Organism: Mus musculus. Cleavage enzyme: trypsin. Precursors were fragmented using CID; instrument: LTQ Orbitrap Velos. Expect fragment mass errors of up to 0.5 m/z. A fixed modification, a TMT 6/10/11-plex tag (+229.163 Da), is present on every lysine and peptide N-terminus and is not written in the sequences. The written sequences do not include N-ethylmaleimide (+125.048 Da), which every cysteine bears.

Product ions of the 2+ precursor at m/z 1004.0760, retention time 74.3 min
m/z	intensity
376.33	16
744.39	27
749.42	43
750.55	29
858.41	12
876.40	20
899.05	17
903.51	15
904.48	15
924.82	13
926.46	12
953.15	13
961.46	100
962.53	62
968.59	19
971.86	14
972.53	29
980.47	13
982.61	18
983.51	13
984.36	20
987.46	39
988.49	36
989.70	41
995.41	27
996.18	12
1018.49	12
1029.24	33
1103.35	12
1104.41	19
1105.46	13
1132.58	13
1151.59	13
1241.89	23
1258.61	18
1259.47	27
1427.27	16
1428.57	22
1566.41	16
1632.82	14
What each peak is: y_1 +K = 376.33, y_4 +PYI = 749.42, b_5 = 744.39, b_11 = 1258.61, y_9-H2O = 1132.58, b_8-NH3 = 984.36
Call: VLMGNIGSGAEPYIK
Probability: 60%
Neutral mass: 2006.137 Da